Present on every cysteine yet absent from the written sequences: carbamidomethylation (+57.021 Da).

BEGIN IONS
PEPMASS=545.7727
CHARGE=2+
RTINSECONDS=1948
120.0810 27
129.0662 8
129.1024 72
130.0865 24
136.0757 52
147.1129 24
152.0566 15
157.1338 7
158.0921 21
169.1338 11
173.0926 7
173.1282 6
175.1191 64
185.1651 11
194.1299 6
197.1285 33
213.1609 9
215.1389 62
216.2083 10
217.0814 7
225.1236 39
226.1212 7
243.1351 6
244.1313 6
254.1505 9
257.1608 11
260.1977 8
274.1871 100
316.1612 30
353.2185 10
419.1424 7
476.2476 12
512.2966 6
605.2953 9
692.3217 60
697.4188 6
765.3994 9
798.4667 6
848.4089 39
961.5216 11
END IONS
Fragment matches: y1 175.1191, y2 274.1871, y4 476.2476, y5 605.2953, y6 692.3217, y8 848.4089, b2 243.1351, y1-NH3 158.0921, y2-NH3 257.1608, b2-H2O 225.1236, a2 215.1389, internal-SE 217.0814, internal-GVS-H2O 226.1212, internal-GVS 244.1313, internal-SESD 419.1424
Assignment: ELGVSESDVR (very high, 99%)
Modified residues: none
Calculated mass: 1089.5302 Da
Precursor error: +0.6 ppm
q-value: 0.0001
Protein: RNA polymerase sigma factor RpoH (rpoH, P50509)
Residues: 160-169
Observed mass: 1089.531 Da

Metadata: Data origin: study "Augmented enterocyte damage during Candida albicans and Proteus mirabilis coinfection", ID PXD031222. The study's record names Candida albicans and Proteus mirabilis HI4320. Protease used: trypsin. The spectra were recorded on Q Exactive HF.